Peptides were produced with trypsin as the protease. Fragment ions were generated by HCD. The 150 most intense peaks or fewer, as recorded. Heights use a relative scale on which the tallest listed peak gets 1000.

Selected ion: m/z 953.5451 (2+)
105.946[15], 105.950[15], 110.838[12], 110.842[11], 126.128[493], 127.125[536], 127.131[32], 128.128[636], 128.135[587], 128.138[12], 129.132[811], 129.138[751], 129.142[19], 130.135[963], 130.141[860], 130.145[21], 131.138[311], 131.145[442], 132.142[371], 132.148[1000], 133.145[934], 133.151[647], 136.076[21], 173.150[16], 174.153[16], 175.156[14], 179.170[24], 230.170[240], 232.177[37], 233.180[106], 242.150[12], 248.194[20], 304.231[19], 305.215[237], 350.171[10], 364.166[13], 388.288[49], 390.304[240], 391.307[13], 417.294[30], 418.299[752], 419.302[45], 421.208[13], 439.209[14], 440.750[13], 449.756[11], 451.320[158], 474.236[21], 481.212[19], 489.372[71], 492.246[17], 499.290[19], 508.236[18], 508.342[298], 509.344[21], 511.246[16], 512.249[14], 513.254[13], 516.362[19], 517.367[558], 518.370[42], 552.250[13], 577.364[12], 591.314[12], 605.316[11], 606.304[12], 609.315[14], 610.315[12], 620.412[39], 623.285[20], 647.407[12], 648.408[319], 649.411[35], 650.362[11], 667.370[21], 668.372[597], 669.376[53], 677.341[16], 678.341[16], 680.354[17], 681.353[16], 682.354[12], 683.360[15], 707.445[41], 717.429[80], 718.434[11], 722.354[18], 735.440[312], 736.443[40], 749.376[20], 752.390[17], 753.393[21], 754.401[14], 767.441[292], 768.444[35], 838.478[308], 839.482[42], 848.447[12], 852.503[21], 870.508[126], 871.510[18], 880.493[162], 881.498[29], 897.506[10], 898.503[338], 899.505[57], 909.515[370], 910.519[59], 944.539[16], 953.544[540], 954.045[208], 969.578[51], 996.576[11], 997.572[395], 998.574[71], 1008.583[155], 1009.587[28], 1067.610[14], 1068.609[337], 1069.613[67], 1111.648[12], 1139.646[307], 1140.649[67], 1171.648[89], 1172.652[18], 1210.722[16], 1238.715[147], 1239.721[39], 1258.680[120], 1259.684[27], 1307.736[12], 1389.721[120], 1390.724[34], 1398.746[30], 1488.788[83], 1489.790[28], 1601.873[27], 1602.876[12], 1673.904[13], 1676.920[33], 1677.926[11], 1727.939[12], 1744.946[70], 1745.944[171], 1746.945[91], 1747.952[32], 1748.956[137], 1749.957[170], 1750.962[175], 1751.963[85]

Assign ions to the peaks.
132.148: reporter
130.135: reporter
133.145: reporter
130.141: reporter
129.132: reporter
418.299: b1
129.138: reporter
133.151: reporter
128.128: reporter
668.372: y3
128.135: reporter
517.367: b2
953.544: prec^2
127.125: reporter
126.128: reporter
131.145: reporter
997.572: b6
132.142: reporter
909.515: y6
898.503: b5
1068.609: b7
648.408: b3
735.440: b4
131.138: reporter
838.478: y5
1139.646: b8
508.342: y2
767.441: y4
390.304: a1
305.215: cleaved tag
954.045: prec^2 iso1
880.493: b5-H2O
451.320: y1
1008.583: y7
1238.715: b9
870.508: a5
1258.680: y9
1389.721: y10
1171.648: y8
1488.788: y11
717.429: b4-H2O
489.372: a2
998.574: b6 iso1
1069.613: b7 iso1
1140.649: b8 iso1
910.519: y6 iso1
899.505: b5 iso1
669.376: y3 iso1
969.578: a6
419.302: b1 iso1
518.370: b2 iso1
839.482: y5 iso1
707.445: a4
736.443: b4 iso1
1239.721: b9 iso1
620.412: a3
649.411: b3 iso1
768.444: y4 iso1
1390.724: y10 iso1
127.131: reporter
1398.746: b10
881.498: b5-H2O iso1
1489.790: y11 iso1
1009.587: y7 iso1
1259.684: y9 iso1
136.076: imm(Y)
130.145: reporter
509.344: y2 iso1
481.212: VMSY internal
129.142: reporter
1172.652: y8 iso1
871.510: a5 iso1
1210.722: a9
944.539: prec-H2O^2
391.307: a1 iso1
421.208: SYVA internal
242.150: VAA internal
1111.648: a8
128.138: reporter
650.362: y3-H2O
718.434: b4-H2O iso1
350.171: SYV internal

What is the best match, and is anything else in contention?
1. [TMTpro]-LVMSYVAAVC[Carbamidomethyl]GK[TMTpro] - very strong